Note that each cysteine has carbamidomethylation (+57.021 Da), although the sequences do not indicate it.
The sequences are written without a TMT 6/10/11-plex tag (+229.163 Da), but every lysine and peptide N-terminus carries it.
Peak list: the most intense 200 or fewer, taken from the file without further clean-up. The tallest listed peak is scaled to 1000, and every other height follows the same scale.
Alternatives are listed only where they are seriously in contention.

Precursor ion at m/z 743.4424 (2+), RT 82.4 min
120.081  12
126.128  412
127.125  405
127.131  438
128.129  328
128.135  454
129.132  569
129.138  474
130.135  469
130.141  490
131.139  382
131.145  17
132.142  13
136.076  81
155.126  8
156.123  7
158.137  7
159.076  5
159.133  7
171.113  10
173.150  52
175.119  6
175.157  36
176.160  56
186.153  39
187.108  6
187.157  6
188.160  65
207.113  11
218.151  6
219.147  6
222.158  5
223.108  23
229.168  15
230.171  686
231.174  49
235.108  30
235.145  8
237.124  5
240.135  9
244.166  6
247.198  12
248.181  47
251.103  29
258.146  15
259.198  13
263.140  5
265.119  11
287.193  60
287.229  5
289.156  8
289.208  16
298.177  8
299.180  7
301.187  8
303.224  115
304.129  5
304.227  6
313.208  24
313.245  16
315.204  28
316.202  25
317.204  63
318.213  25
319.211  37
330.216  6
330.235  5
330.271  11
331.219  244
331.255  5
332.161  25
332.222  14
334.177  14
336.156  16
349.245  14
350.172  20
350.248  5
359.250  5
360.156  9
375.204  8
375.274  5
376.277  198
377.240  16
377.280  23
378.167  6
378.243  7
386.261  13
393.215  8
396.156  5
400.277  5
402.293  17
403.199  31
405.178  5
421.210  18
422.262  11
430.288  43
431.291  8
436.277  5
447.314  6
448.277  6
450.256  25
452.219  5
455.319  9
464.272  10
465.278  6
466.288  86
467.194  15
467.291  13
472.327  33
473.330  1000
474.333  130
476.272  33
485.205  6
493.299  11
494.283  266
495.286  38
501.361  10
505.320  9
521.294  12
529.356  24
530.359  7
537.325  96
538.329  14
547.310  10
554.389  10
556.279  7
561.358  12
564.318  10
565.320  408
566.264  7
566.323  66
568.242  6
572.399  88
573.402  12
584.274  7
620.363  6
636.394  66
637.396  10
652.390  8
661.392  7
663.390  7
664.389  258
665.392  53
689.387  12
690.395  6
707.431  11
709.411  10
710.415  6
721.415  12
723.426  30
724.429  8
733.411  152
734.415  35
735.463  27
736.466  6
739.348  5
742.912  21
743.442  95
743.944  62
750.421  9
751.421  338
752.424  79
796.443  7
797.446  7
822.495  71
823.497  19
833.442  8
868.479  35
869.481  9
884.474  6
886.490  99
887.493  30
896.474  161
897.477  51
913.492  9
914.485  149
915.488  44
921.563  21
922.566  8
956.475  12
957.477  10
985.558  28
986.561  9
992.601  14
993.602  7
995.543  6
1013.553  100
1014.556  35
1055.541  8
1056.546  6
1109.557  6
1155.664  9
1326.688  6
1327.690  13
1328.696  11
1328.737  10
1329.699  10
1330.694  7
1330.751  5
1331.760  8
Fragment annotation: 376.277 = y1, 473.330 = y2, 572.399 = y3, 735.463 = y4, 822.495 = y5, 921.563 = y6, 992.601 = y7, 1155.664 = y8, 331.219 = b1, 494.283 = b2, 565.320 = b3, 664.389 = b4, 751.421 = b5, 914.485 = b6, 1013.553 = b7, 359.250 = y1-NH3, 455.319 = y2-H2O, 554.389 = y3-H2O, 476.272 = b2-H2O, 547.310 = b3-H2O, 733.411 = b5-H2O, 896.474 = b6-H2O, 995.543 = b7-H2O, 303.224 = a1, 466.288 = a2, 537.325 = a3, 636.394 = a4, 723.426 = a5, 886.490 = a6, 985.558 = a7, 743.442 = parent++, 171.113 = internal AV, 187.108 = internal VS, 207.113 = internal YA-CO, 223.108 = internal SY-CO, 235.108 = internal YA, 235.145 = internal YV-CO, 240.135 = internal AVS-H2O, 251.103 = internal SY, 258.146 = internal AVS, 263.140 = internal YV, 332.161 = internal VSY-H2O, 334.177 = internal YAV, 350.172 = internal VSY, 421.210 = internal YAVS, 136.076 = immonium Y, 230.171 = tag ion, 126.128 = reporter, 127.125 = reporter, 127.131 = reporter, 128.129 = reporter, 128.135 = reporter, 129.132 = reporter, 129.138 = reporter, 130.135 = reporter, 130.141 = reporter, 131.139 = reporter, 131.145 = reporter, 132.142 = reporter isotope, 231.174 = tag ion isotope, 304.227 = a1 isotope, 332.222 = b1 isotope, 377.280 = y1 isotope, 467.291 = a2 isotope, 474.333 = y2 isotope, 495.286 = b2 isotope, 538.329 = a3 isotope, 566.323 = b3 isotope, 573.402 = y3 isotope, 637.396 = a4 isotope, 665.392 = b4 isotope, 724.429 = a5 isotope, 734.415 = b5-H2O isotope, 736.466 = y4 isotope, 743.944 = parent++ isotope, 752.424 = b5 isotope, 823.497 = y5 isotope, 887.493 = a6 isotope, 897.477 = b6-H2O isotope, 915.488 = b6 isotope, 922.566 = y6 isotope, 986.561 = a7 isotope, 993.602 = y7 isotope, 1014.556 = b7 isotope
Proposed peptides: {"TYAVSYVPK": "99%"}
Monoisotopic mass: 1484.8645 Da; Explained intensity: 87%; Bond coverage: 8 of 8; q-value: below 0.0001; Measured neutral mass: 1484.870 Da

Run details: Sample from Mus musculus. Recorded for this sample: material: spinal cord, Triton X-100 insoluble fraction; extract: 0.5% Triton X-100 insoluble fraction. Proteolysis was carried out with trypsin. The peptides were measured on Orbitrap Fusion Lumos.